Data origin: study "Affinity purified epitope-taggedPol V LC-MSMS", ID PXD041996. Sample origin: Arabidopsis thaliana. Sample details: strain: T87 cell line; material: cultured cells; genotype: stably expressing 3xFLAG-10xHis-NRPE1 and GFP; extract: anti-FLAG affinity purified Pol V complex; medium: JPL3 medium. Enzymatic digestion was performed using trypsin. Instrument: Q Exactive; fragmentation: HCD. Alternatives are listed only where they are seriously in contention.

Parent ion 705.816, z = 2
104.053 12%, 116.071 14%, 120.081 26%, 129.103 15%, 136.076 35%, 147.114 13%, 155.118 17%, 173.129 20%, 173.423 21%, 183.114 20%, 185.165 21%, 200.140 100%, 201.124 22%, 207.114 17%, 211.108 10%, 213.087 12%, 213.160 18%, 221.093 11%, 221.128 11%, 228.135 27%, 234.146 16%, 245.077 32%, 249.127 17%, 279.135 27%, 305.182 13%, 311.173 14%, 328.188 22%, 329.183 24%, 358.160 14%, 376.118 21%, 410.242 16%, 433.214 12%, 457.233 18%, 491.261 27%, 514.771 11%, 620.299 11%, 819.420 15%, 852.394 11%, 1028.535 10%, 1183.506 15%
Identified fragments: y(1) (147.114); y(2) (234.146); y(3) (305.182); y(4) (491.261); y(5) (620.299); y(7) (852.394); y(10) (1183.506); b(2) (228.135); y(1)-H2O (129.103); b(2)-NH3 (211.108); a(2) (200.140); imm. M (104.053)
Suggested sequence: NLSDETMEWASK, secure, 99%
PTMs: none; Formula: C59H91N15O23S; Share of listed intensity explained: 34%; Neutral mass: 1409.617 Da; Order not fixed by the main ion series: N1-L2, S3-E5, T6-M7